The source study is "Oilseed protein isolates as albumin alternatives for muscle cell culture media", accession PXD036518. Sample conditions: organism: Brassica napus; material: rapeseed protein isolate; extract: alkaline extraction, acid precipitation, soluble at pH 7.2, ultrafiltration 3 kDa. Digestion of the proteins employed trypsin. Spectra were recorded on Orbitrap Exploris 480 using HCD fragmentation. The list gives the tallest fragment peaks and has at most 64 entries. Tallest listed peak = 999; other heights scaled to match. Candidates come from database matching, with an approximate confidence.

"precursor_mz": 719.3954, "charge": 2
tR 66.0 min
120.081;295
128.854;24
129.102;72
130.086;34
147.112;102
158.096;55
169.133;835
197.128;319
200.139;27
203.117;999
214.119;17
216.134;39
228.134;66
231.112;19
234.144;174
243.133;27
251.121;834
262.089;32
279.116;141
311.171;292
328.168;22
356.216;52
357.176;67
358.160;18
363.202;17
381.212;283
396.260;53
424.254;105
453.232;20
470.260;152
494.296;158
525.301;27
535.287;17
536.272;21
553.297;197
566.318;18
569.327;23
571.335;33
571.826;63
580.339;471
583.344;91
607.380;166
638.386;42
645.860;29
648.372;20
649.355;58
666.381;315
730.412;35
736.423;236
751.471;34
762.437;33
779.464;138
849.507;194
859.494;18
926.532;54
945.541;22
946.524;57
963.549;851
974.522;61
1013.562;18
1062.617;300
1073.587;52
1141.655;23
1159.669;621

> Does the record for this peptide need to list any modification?
No modifications to list.

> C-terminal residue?
K (lysine).

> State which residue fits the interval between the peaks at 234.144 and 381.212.
A gap of 147.068 fits phenylalanine (F), residue mass 147.068.

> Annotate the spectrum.
147.112 is y1 +K; 234.144 is y2 +S; 381.212 is y3 +F; 494.296 is y4 +I; 607.380 is y5 +L; 736.423 is y6 +E; 849.507 is y7 +L; 963.549 is y8 +N; 1062.617 is y9 +V; 1159.669 is y10 +P; 580.339 is y10^2; 645.860 is y11^2 +M; 279.116 is b2 +FM; 129.102 is y1-18; 130.086 is y1-17; 216.134 is y2-18; 363.202 is y3-18; 945.541 is y8-18; 946.524 is y8-17; 1141.655 is y10-18; 571.335 is y10-18^2; 571.826 is y10-17^2; 358.160 is b3-18; 251.121 is a2; 169.133 is internal PV-28; 197.128 is internal PV; 200.139 is internal NL-28; 214.119 is internal VN; 228.134 is internal NL; 243.133 is internal LE; 311.171 is internal PVN; 328.168 is internal MPV; 356.216 is internal LEL; 357.176 is internal NLE; 424.254 is internal PVNL; 470.260 is internal NLEL; 553.297 is internal PVNLE; 666.381 is internal PVNLEL; 120.081 is immonium F

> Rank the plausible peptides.
FMPVNLELIFSK
Est. probability: 99%

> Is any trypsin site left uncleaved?
No, none.

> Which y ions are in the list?
y1, y2, y3, y4, y5, y6, y7, y8, y9, y10 and y11.